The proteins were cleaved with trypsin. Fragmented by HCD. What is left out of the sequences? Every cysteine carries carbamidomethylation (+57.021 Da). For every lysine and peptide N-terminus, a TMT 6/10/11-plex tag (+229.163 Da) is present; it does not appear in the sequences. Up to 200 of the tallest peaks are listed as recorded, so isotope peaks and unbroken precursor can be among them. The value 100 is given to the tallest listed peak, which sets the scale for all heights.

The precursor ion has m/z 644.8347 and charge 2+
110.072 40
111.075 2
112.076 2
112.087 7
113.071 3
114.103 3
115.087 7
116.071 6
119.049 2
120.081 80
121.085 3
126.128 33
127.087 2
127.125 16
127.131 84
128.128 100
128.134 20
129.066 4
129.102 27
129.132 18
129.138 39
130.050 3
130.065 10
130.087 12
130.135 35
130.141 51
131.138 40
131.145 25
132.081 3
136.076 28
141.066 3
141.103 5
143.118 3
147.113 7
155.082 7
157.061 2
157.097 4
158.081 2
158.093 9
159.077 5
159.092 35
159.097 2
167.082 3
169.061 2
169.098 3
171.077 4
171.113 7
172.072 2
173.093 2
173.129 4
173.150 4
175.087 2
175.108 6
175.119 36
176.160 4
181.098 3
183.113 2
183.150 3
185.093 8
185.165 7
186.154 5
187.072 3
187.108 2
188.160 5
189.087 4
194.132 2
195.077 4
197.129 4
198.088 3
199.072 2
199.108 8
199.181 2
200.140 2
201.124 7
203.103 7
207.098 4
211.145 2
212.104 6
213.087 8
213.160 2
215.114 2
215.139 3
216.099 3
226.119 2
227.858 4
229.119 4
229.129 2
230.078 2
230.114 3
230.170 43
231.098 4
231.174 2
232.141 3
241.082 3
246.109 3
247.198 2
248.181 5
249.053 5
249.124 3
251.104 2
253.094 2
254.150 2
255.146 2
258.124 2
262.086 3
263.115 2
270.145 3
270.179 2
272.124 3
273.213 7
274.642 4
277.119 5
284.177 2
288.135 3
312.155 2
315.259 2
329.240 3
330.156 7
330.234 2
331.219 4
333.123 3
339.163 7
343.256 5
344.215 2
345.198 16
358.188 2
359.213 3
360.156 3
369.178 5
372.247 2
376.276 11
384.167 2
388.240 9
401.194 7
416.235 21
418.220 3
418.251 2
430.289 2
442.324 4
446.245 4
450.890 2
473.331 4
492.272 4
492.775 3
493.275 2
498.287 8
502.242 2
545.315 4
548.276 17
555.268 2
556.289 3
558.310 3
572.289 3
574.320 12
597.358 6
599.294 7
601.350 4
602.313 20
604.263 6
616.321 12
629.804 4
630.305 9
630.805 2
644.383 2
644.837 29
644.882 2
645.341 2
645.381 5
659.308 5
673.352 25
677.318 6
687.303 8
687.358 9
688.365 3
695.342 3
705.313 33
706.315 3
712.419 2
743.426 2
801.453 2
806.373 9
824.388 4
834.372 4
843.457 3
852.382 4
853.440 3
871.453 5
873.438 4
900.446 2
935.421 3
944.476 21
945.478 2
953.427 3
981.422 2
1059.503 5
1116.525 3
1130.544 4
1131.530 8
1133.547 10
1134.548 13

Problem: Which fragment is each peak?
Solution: 175.119: y1, 232.141: y2, 418.220: y3, 616.321: y5, 687.358: y6, 873.438: y7, 944.476: y8, 345.198: b1, 416.235: b2, 602.313: b3, 673.352: b4, 871.453: b6, 158.093: y1-17, 215.114: y2-17, 401.194: y3-17, 502.242: y4-17, 599.294: y5-17, 853.440: b6-18, 388.240: a2, 574.320: a3, 843.457: a6, 644.837: prec(2+), 270.145: internal APT, 112.087: immonium R-17, 159.092: immonium W, 230.170: intact tag, 126.128: tag reporter, 127.125: tag reporter, 127.131: tag reporter, 128.128: tag reporter, 128.134: tag reporter, 129.132: tag reporter, 129.138: tag reporter, 130.135: tag reporter, 130.141: tag reporter, 131.138: tag reporter, 131.145: tag reporter, 159.097: y1-17+i, 231.174: intact tag+i, 645.341: prec(2+)+i, 688.365: y6+i, 945.478: y8+i

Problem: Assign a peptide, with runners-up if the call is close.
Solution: DAWAPTWGR - near certain

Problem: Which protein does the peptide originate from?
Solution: Gram-negative bacteria-binding protein 2 (GNBP2, Q9VVR4), residues 439 to 447.

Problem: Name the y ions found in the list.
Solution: y1, y2, y3, y5, y6, y7 and y8.

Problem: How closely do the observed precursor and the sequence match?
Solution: Calc. m/z 644.8354, error -1.1 ppm.